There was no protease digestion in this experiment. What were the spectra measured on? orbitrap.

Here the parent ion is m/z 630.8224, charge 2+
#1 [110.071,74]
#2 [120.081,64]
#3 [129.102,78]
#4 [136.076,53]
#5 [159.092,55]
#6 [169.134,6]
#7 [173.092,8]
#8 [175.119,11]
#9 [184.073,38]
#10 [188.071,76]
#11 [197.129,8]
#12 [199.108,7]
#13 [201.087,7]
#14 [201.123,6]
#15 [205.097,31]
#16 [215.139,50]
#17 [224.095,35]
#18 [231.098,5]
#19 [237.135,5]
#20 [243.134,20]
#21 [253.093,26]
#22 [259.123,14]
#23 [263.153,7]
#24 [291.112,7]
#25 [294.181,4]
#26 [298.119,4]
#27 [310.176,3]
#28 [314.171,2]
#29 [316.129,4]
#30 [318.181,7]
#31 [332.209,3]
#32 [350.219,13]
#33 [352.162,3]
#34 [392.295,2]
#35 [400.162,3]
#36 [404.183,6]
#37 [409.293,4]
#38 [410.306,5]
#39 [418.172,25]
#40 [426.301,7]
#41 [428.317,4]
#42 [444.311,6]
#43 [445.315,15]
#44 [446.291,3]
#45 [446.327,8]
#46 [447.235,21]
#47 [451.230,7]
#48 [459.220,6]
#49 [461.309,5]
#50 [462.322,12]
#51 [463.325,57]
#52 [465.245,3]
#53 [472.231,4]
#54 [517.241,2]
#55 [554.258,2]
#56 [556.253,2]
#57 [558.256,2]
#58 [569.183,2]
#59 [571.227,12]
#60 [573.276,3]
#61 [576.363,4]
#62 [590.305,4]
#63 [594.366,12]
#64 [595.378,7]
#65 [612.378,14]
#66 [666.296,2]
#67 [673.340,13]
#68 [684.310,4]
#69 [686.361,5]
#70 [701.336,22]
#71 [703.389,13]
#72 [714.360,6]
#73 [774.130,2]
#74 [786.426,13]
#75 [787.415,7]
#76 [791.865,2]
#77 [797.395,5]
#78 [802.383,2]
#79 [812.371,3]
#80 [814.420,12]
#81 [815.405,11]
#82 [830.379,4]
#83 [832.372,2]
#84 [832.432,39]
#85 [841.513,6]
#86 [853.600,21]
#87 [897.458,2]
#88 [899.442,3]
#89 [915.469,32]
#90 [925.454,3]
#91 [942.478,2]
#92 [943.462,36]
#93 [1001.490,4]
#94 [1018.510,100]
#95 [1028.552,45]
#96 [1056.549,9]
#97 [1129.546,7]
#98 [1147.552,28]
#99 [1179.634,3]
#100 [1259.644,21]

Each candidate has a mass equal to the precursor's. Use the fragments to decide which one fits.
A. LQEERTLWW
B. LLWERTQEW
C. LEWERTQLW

Chosen: C (LEWERTQLW).

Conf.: very high, 99%
Ions assigned:
immonium W	159.092
y1	205.097
a2	215.139
b2	243.134
y2	318.181
b7++	472.231
b4	558.256
internal WERT	573.276
y5-NH3	686.361
y5	703.389
b5	714.360
a6	787.415
b6-H2O	797.395
y6-H2O	814.420
b6	815.405
y6	832.432
a7	915.469
b7-H2O	925.454
b7	943.462
y7-NH3	1001.490
y7	1018.510
a8	1028.552
b8	1056.549
y8-H2O	1129.546
y8	1147.552